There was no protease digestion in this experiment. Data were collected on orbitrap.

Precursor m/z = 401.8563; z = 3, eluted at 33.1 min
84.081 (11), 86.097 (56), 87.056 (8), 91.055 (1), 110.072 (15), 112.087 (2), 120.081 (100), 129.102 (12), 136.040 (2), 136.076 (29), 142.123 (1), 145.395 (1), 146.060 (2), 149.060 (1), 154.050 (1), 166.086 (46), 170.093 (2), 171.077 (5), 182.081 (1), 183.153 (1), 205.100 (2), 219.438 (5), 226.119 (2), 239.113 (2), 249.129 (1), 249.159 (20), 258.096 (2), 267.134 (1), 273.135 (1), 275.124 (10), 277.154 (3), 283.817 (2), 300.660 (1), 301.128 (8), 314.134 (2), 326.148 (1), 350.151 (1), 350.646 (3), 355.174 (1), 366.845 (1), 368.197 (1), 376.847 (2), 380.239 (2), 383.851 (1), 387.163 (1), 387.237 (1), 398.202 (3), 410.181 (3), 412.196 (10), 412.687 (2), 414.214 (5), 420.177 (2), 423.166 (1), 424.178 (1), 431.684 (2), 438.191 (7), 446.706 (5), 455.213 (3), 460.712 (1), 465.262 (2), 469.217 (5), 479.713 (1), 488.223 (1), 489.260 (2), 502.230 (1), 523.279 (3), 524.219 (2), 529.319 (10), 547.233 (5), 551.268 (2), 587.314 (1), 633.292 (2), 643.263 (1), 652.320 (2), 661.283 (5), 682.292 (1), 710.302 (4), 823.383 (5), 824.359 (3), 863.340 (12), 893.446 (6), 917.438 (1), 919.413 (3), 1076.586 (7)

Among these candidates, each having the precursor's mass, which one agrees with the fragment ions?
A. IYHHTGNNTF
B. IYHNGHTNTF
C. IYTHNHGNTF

Option A: IYHHTGNNTF. The number of matched b and y ions is 10 for A, 7 for B and 7 for C.

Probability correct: 0.99
Peak labels: {"y1 +F": 166.086, "y2 +T": 267.134, "b2 +IY": 277.154, "b3 +H": 414.214, "b4 +H": 551.268, "b5 +T": 652.320, "b6(2+) +G": 355.174, "b7 +N": 823.383, "b7(2+)": 412.196, "b8(2+) +N": 469.217, "y7-NH3(2+)": 387.163, "b8-H2O": 919.413, "a2": 249.159, "a4": 523.279, "HT internal": 239.113, "YH-CO internal": 273.135, "HH internal": 275.124, "YH internal": 301.128, "HTGN internal": 410.181, "YHH internal": 438.191, "imm L/I": 86.097, "imm N": 87.056, "imm H": 110.072, "imm F": 120.081, "imm Y": 136.076}